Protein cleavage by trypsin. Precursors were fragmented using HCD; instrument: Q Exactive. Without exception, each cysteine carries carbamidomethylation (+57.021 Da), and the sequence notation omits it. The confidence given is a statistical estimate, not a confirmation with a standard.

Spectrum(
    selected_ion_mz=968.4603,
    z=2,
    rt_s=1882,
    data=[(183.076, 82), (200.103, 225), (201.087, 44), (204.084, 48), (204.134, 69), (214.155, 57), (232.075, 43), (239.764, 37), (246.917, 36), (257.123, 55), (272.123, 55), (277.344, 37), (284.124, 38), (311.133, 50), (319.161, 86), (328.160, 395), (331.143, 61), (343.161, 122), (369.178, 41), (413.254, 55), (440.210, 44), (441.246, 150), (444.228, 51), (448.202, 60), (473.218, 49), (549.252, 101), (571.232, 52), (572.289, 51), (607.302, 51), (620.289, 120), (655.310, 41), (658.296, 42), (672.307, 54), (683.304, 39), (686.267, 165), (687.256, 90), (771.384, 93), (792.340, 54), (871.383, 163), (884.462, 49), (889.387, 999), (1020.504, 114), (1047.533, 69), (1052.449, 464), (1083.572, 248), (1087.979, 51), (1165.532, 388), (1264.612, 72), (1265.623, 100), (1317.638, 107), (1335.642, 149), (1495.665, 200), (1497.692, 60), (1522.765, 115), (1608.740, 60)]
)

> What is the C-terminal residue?
K (lysine).

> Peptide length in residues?
18 residues.

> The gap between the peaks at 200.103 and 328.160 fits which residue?
Observed difference: 128.057. Matching residue: glutamine (Q). Residue mass: 128.059.

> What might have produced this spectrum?
AQQICAVLYPGDATEN[Deamidated]GK
Estimated confidence: 0.99

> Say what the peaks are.
183.076 -> b2-NH3, 200.103 -> b2, 204.134 -> y2, 232.075 -> int(CA), 257.123 -> int(QQ), 311.133 -> b3-NH3, 319.161 -> y3, 328.160 -> b3, 331.143 -> int(CAV), 441.246 -> b4, 444.228 -> int(ICAV), 448.202 -> y4, 473.218 -> int(QICA), 549.252 -> y5, 571.232 -> int(PGDATE), 620.289 -> y6, 672.307 -> b6, 771.384 -> b7, 792.340 -> y8, 871.383 -> y9-H2O, 884.462 -> b8, 889.387 -> y9, 1047.533 -> b9, 1052.449 -> y10, 1165.532 -> y11, 1264.612 -> y12, 1265.623 -> y12 isotope, 1317.638 -> y13-H2O, 1335.642 -> y13, 1495.665 -> y14, 1608.740 -> y15

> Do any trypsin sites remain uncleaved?
Zero.

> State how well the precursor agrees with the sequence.
Calculated m/z: 968.4595; error: +0.9 ppm.

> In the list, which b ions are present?
b2, b3, b4, b6, b7, b8 and b9.

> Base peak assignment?
That's y9 at m/z 889.387, in other words the last 9 residues (PGDATENGK), charge 1+.